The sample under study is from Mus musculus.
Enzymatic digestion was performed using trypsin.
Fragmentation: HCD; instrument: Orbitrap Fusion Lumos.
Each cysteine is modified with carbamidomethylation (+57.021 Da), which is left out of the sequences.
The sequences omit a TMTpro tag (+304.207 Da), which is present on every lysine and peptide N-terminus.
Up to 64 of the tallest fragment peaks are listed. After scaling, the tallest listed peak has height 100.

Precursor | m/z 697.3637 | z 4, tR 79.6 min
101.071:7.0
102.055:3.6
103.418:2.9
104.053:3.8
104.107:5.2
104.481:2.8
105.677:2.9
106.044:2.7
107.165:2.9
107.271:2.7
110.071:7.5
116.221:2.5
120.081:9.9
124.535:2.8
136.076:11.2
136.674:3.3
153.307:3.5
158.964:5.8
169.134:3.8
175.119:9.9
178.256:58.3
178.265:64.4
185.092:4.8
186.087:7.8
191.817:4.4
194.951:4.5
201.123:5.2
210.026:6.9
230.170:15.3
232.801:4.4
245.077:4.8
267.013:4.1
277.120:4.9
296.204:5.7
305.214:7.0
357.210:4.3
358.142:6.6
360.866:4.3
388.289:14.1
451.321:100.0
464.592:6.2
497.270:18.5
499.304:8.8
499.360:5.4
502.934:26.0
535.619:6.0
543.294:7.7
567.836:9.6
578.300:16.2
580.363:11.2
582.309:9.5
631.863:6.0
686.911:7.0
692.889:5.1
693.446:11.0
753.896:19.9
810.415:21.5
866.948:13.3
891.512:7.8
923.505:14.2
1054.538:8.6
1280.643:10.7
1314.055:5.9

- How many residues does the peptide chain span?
  Residues: 17.

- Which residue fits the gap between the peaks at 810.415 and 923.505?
  Gap of 113.090 observed, consistent with residue mass 113.084 for leucine or isoleucine (L/I).

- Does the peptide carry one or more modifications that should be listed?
  Nope.

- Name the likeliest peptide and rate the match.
  MKEHQEDPEMLIDLMYR [99%]

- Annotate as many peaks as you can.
  101.071 = Q immonium; 102.055 = E immonium; 104.053 = M immonium; 110.071 = H immonium; 136.076 = Y immonium; 175.119 = y(1); 305.214 = whole tag; 358.142 = int(PEM); 464.592 = b(6)+++; 499.304 = b(3)++; 502.934 = b(7)+++; 567.836 = b(4)++; 578.300 = b(9)+++; 582.309 = y(4); 631.863 = b(5)++; 753.896 = b(7)++; 810.415 = y(6); 866.948 = b(9)++; 923.505 = y(7); 1054.538 = y(8); 1280.643 = y(10)

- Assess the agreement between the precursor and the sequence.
  The error is +5.7 ppm, given a calculated m/z of 697.3597.

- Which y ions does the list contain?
  y1, y4, y6, y7, y8 and y10.

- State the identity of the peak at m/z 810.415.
  m/z 810.415 is y(6): the last 6 residues (IDLMYR), charge 1+.